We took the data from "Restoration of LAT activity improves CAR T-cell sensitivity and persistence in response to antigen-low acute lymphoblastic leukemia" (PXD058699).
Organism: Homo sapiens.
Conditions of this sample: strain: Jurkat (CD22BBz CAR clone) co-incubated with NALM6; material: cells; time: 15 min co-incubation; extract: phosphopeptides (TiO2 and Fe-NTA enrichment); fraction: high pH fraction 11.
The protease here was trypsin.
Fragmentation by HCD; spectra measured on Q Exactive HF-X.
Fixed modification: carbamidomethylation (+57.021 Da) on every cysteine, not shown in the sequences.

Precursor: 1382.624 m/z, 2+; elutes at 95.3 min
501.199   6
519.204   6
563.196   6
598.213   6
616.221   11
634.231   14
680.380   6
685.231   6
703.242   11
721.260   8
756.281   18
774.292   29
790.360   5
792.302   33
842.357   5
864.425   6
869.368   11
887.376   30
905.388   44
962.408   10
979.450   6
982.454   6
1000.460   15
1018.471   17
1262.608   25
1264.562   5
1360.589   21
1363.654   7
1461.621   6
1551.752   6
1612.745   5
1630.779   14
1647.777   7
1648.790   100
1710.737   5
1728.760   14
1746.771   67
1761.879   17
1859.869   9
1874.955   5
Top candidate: DSGSDTASAIIPSTTPSVDS(+79.97)DDESVVK(+4.03)
Estimated confidence: moderate
Competing matches: DSGSDTASAIIPSTTPSVDSDDES(+79.97)VVK(+4.03) (very weak)
Precursor neutral mass: 2763.233 Da
Annotated peaks (best match):
563.196: b6
616.221: b7-H2O
634.231: b7
680.380: y6
721.260: b8
774.292: b9-H2O
792.302: b9
864.425: y8-H3PO4
887.376: b10-H2O
905.388: b10
962.408: y8
979.450: y9-H3PO4
1000.460: b11-H2O
1018.471: b11
1262.608: y12-H3PO4
1360.589: y12
1363.654: y13-H3PO4
1461.621: y13
1551.752: y15-H3PO4
1648.790: y16-H3PO4
1728.760: y16-H2O
1746.771: y16
1761.879: y17-H3PO4
1859.869: y17
1874.955: y18-H3PO4